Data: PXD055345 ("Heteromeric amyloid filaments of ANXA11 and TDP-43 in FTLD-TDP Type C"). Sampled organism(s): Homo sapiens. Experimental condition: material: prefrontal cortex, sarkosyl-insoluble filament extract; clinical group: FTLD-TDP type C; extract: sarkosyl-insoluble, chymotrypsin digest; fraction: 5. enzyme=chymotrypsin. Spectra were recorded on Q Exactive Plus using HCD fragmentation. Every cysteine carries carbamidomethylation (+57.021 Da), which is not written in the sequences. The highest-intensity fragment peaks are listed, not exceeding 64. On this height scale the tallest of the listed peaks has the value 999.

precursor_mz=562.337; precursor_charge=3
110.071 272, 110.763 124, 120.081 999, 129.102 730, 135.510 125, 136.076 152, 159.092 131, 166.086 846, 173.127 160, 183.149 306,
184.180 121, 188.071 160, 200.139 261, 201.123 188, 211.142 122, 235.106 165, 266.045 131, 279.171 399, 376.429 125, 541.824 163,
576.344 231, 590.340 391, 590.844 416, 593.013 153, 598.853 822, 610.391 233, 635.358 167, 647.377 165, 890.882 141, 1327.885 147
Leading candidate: KAPTIVGKSSLNPILF
Estimated confidence: high
Modified residues: none | Monoisotopic mass: 1683.9923 Da | Explained intensity: 62% | Bond coverage: 6 of 15 | Protein: Dolichyl-diphosphooligosaccharide--protein glycosyltransferase 48 kDa subunit (DDOST, P39656) | Protein positions: 182-197 | Observed mass: 1683.989 Da
Interpreted peaks: 120.08 = imm. F, 166.09 = y1, 173.13 = internal-SL-CO, 183.15 = internal-PI-CO, 200.14 = b2, 201.12 = internal-SL, 211.14 = internal-PI, 279.17 = y2, 590.34 = b12-NH3^2, 590.84 = b12-NH3^2 iso1, 598.85 = b12^2, 610.39 = b6, 647.38 = b13^2